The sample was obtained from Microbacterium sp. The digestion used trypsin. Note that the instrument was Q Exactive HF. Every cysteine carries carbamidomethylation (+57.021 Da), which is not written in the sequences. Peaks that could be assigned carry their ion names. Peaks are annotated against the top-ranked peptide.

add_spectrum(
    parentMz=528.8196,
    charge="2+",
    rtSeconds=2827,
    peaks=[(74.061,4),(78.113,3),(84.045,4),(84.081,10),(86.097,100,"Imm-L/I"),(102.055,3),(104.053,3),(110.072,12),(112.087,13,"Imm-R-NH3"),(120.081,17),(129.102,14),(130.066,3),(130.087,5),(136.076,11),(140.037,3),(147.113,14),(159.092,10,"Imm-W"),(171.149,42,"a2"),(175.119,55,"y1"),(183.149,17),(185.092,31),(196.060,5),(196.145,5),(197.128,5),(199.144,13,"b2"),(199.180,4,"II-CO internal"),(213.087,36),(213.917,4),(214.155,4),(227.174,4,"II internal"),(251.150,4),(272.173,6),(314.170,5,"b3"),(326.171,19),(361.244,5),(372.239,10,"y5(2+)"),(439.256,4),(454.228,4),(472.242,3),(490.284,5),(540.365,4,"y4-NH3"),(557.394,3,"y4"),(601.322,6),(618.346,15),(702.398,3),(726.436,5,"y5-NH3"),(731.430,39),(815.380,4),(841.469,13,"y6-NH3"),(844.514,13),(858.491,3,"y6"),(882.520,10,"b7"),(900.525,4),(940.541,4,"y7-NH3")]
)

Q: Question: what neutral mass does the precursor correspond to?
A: (m/z − 1.00728) × 2 = 1055.625 Da.

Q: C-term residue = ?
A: It is arginine (R).

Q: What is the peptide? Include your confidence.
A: {"VVDWIIRR": "strong"}

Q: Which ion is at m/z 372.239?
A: The identity of the m/z 372.239 peak is y5(2+): the last 5 residues (WIIRR), charge 2+.

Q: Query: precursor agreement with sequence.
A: Since the calculated m/z is 528.8193, the error works out to +0.6 ppm.

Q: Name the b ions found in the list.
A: b2, b3 and b7.

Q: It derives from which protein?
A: Phosphoenolpyruvate carboxykinase [GTP] (pckG, A0AAJ5SK89, Microbacterium maritypicum), residues 533 to 540 (not unique: other genes encoding it, 1).